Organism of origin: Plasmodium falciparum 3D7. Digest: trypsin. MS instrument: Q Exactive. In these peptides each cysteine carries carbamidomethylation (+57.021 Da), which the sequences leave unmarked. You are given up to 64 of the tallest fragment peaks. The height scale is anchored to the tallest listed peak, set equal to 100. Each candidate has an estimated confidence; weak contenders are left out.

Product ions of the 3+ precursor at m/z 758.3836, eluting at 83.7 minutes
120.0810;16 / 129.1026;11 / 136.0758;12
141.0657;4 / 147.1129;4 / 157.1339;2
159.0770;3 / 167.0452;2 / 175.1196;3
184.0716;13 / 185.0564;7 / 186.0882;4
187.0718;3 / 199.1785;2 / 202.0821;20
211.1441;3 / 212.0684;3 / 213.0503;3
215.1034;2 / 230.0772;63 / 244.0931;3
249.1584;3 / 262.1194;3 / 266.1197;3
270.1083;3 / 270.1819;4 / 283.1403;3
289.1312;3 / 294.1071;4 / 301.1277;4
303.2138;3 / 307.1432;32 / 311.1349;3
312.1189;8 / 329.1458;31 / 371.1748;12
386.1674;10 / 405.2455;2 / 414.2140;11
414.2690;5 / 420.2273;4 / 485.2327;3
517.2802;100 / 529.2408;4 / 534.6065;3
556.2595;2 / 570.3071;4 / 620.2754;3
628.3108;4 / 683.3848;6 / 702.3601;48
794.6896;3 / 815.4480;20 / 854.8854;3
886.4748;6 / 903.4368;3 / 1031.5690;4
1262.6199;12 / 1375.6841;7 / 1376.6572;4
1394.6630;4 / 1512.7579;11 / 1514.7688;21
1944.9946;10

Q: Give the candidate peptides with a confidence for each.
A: NDVGVLYHLDFNALGQPLCK (0.99)

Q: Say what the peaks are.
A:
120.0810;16 imm. F / 129.1026;11 y1-H2O / 136.0758;12 imm. Y
141.0657;4 unassigned / 147.1129;4 y1 / 157.1339;2 unassigned
159.0770;3 unassigned / 167.0452;2 unassigned / 175.1196;3 unassigned
184.0716;13 unassigned / 185.0564;7 unassigned / 186.0882;4 int NA
187.0718;3 unassigned / 199.1785;2 unassigned / 202.0821;20 a2
211.1441;3 int PL / 212.0684;3 b2-H2O / 213.0503;3 b2-NH3
215.1034;2 int DV / 230.0772;63 b2 / 244.0931;3 unassigned
249.1584;3 unassigned / 262.1194;3 int FN / 266.1197;3 unassigned
270.1083;3 unassigned / 270.1819;4 int GVL / 283.1403;3 int GQP
289.1312;3 y2-H2O / 294.1071;4 unassigned / 301.1277;4 int YH
303.2138;3 unassigned / 307.1432;32 y2 / 311.1349;3 b3-H2O
312.1189;8 b3-NH3 / 329.1458;31 b3 / 371.1748;12 int PLC
386.1674;10 b4 / 405.2455;2 unassigned / 414.2140;11 int LYH
414.2690;5 unassigned / 420.2273;4 y3 / 485.2327;3 b5
517.2802;100 y4 / 529.2408;4 int YHLD / 534.6065;3 unassigned
556.2595;2 unassigned / 570.3071;4 unassigned / 620.2754;3 unassigned
628.3108;4 y5-NH3 / 683.3848;6 unassigned / 702.3601;48 y6
794.6896;3 unassigned / 815.4480;20 y7 / 854.8854;3 unassigned
886.4748;6 y8 / 903.4368;3 unassigned / 1031.5690;4 unassigned
1262.6199;12 y11 / 1375.6841;7 unassigned / 1376.6572;4 unassigned
1394.6630;4 unassigned / 1512.7579;11 y13 / 1514.7688;21 unassigned
1944.9946;10 y17

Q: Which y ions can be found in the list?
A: y1, y2, y3, y4, y6, y7, y8, y11, y13 and y17.

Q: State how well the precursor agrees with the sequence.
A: The deviation from the calculated m/z of 758.3843 is -0.9 ppm.

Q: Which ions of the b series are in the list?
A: b2, b3, b4 and b5.

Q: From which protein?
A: Sortilin (PF3D7_1451800, Q8IKV8), residues 617 to 636.